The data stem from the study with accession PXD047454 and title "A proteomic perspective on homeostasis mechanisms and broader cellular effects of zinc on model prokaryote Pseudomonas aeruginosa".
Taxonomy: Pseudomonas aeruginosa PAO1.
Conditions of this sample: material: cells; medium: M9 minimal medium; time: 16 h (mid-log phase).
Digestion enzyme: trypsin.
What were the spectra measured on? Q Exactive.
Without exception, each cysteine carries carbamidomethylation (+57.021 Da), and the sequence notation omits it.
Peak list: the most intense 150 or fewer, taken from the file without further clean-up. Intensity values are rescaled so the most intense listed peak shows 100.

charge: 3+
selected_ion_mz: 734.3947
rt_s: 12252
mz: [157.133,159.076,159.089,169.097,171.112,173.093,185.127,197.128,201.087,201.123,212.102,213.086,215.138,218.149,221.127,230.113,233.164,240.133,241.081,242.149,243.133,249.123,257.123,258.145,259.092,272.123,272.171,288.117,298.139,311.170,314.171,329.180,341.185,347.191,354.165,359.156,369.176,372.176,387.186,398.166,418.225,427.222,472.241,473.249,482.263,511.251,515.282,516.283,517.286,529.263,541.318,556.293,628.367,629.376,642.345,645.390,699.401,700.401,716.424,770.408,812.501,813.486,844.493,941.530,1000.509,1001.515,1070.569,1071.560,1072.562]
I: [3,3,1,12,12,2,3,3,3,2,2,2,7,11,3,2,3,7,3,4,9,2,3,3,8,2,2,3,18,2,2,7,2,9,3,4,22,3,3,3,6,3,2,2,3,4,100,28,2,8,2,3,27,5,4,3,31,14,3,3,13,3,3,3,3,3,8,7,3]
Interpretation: GISAEALQTFIEELAIPAEAK, probability 99%
Molecular formula: C99H161N23O33; Calculated monoisotopic mass: 2200.1627 Da; Mass error: -0.2 ppm; Matched intensity: 85%; Backbone bonds with an ion: 14 of 20; From protein: Adenylosuccinate lyase (purB, Q9I0K9); Protein's organism: Pseudomonas aeruginosa
Peak assignments: 157.133 internal-AL-CO, 159.076 internal-SA, 169.097 internal-PA, 171.112 b2+, 173.093 internal-AE-CO, 185.127 internal-AL, 201.087 internal-AE, 201.123 y2-NH3+, 212.102 internal-QT-H2O, 215.138 internal-IE-CO, 218.149 y2+, 221.127 internal-TF-CO, 230.113 internal-QT, 240.133 b3-H2O+, 241.081 internal-EE-H2O, 242.149 internal-LQ, 243.133 internal-IE, 249.123 internal-TF, 258.145 b3+, 259.092 internal-EE, 272.123 internal-AEA, 288.117 internal-SAE, 298.139 internal-PAE, 311.170 b4-H2O+, 314.171 internal-EAL, 329.180 b4+, 347.191 y3+, 354.165 internal-IEE-H2O, 359.156 internal-SAEA, 369.176 internal-PAEA, 372.176 internal-IEE, 418.225 y4+, 511.251 b6-H2O+, 515.282 y5+, 516.283 y5+ 13C, 517.286 y5+ 13C2, 529.263 b6+, 628.367 y6+, 642.345 b7+, 699.401 y7+, 700.401 y7+ 13C, 770.408 b8+, 941.530 y9+, 1000.509 b10-H2O+, 1001.515 b10-H2O+ 13C, 1070.569 y10+